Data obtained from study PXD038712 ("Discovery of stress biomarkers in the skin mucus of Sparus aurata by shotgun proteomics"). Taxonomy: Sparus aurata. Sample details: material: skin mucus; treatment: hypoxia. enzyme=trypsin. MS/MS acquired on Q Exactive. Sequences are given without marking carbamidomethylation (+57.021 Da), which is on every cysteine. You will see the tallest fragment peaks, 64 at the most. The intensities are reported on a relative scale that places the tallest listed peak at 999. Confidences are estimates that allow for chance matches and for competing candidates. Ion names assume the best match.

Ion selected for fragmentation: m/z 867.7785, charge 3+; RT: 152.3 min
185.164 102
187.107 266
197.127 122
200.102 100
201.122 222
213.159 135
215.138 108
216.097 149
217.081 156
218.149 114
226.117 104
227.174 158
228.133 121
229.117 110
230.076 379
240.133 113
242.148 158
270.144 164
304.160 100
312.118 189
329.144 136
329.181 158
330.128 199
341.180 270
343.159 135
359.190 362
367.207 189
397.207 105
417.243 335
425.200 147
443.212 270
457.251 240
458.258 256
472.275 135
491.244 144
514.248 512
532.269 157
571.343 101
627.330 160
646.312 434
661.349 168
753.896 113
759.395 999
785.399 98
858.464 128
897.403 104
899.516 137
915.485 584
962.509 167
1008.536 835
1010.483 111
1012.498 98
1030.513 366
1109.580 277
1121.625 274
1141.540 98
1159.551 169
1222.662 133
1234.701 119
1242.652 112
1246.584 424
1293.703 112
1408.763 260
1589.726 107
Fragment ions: 304.160 y2 +ER; 417.243 y3 +L; 532.269 y4 +D; 646.312 y5 +N; 759.395 y6 +L; 858.464 y7 +V; 915.485 y8 +G; 1030.513 y9 +D; 1159.551 y10 +E; 1246.584 y11 +S; 1589.726 y14 +DDL; 187.107 b2 +VS; 359.190 b4 +TA; 458.258 b5 +V; 571.343 b6 +I; 899.516 b9 +SQL; 1242.652 b12 +LDD; 1012.498 y9-H2O; 1141.540 y10-H2O; 270.144 b3-H2O; 341.180 b4-H2O; 185.164 internal VI-CO; 201.122 internal IS; 213.159 internal VI; 216.097 internal SQ; 217.081 internal SE; 227.174 internal LL; 228.133 internal LN; 229.117 internal LD; 230.076 internal ND; 242.148 internal QL; 329.181 internal ISQ; 343.159 internal LND
Rank 1: VSTAVISQLLDDLSEDGVLNDLER, 99%
PTMs: none
Theoretical neutral mass: 2600.3181 Da
Explained intensity: 57%
Cleavages seen: 17 of 23
Protein: CARD domain-containing protein (A0A671UWN0)
Residues: 17-40
Species: Sparus aurata
Neutral mass: 2600.314 Da
Stretches of unproven order: V1-S2, T3-A4, S7-L9, E23-R24